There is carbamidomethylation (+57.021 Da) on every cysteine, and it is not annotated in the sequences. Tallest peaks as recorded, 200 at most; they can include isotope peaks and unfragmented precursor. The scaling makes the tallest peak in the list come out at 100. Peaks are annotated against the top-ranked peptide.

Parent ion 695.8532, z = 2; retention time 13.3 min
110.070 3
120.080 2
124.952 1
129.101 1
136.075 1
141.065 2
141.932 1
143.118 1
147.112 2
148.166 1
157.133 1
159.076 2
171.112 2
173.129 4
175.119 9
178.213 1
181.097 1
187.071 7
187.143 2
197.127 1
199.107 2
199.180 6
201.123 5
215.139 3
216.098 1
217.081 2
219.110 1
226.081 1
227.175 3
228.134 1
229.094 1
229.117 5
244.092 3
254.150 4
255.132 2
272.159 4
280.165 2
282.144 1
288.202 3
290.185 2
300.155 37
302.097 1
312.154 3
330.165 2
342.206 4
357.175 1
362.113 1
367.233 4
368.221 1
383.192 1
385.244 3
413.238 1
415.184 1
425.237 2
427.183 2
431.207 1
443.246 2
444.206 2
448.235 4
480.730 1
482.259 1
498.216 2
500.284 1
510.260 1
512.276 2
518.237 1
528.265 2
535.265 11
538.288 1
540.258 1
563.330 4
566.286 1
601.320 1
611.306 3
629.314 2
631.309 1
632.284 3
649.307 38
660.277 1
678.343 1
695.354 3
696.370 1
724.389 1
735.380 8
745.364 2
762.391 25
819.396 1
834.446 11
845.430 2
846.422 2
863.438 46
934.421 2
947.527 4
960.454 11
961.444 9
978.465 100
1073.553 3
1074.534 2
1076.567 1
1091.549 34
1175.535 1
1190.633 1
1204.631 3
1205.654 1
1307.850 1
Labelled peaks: 159.08 is a2, 175.12 is y1, 187.07 is b2, 187.14 is TI-28 internal, 197.13 is TI-18 internal, 199.18 is LL-28 internal, 201.12 is DL-28 internal, 215.14 is TI internal, 217.08 is DT internal, 227.18 is LL internal, 228.13 is IN internal, 229.12 is DL internal, 272.16 is a3, 282.14 is b3-18, 288.20 is y2, 300.16 is b3, 312.15 is LDT-18 internal, 330.17 is LDT internal, 362.11 is NSC internal, 385.24 is a4, 413.24 is b4, 431.21 is y3-17, 443.25 is LLDT internal, 444.21 is DTIN internal, 448.24 is y3, 480.73 is y8-18^2+, 510.26 is b5-18, 518.24 is y4-17, 528.27 is b5, 535.27 is y4, 601.32 is a6, 611.31 is b6-18, 629.31 is b6, 632.28 is y5-17, 649.31 is y5, 724.39 is b7-18, 745.36 is y6-17, 762.39 is y6, 845.43 is y7-18, 863.44 is y7, 960.45 is y8-18, 961.44 is y8-17, 978.47 is y8, 1091.55 is y9, 1204.63 is y10
Candidate peptides:
#1 ADLLDTINSCIR (confident)
Modified residues: only the fixed ones | Monoisotopic mass: 1389.6922 Da | Share of listed intensity explained: 78% | Bond coverage: 10 of 11 | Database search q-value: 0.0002

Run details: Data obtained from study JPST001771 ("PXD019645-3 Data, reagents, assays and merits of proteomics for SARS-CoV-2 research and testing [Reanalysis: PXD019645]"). Conditions of this sample: material: cells. Protease: trypsin. Data were collected on Orbitrap Fusion Lumos.